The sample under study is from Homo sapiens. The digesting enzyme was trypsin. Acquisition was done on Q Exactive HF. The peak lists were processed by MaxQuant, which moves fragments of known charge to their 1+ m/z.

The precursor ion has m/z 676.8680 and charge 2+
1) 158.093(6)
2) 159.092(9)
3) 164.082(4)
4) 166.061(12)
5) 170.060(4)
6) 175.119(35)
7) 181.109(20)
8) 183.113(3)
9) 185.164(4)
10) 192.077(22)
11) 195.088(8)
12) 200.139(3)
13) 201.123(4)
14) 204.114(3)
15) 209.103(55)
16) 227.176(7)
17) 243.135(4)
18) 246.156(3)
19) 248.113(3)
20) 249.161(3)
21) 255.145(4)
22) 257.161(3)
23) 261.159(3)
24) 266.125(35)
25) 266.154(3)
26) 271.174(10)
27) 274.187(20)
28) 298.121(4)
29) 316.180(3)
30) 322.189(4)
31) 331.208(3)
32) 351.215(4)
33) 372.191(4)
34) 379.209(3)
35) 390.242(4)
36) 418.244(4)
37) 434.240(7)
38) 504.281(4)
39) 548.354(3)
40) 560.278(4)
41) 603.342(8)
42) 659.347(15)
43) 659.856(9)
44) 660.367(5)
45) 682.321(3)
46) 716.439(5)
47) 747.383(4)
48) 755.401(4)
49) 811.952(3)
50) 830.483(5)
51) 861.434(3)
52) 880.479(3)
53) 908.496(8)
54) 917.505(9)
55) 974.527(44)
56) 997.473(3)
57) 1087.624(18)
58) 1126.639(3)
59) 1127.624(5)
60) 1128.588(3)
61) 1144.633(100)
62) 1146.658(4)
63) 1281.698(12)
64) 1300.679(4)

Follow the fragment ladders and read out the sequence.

Given a precursor m/z of 676.8680 and a charge of 2+, the neutral mass equals 1351.721 Da.

y series, read from the C-terminus, beginning at water plus a proton (19.018):
y1 175.119: +156.101 = R
y2 274.187: +99.068 = V
y4 504.281: +230.094 = a gap that may be E + T, or M + V (this step gives no order)
y5 603.342: +99.061 = V
y ion 917.505: +314.163 = a gap that may be K + W (this step gives no order)
y ion 974.527: +57.022 = G
y ion 1144.633: +170.106 = a gap that may be A + V, or G + L/I (this step gives no order)
y ion 1281.698: +137.065 = H
The whole peptide (MH+) lies 71.03 above the last y ion, matching A

The b series goes from the N-terminus, and its starting value is a proton (1.007):
b2 209.103: +208.096 = a gap that may be A + H (this step gives no order)
b3 266.125: +57.022 = G
b4 379.209: +113.084 = L/I

The steps fix AHGLG[314.163 Da]V[230.094 Da]VR, where a mass stands for residues that they leave open. L stands for leucine or isoleucine, which have the same mass.

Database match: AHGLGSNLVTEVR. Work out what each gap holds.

314.163: SNL, 314.159 by calculation
230.094: TE, 230.090 by calculation
Total: 1351.721 Da calculated, 1351.721 Da from the precursor.

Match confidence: almost certain
Fragment annotation:
158.093,y1-17
175.119,y1
181.109,a2
183.113,int. VT-18
195.088,int. HG
201.123,int. VT
209.103,b2
248.113,b3-18
257.161,y2-17
266.125,b3
274.187,y2
351.215,a4
372.191,int. LGSN
379.209,b4
504.281,y4
603.342,y5
917.505,y8
974.527,y9
1144.633,y11
1281.698,y12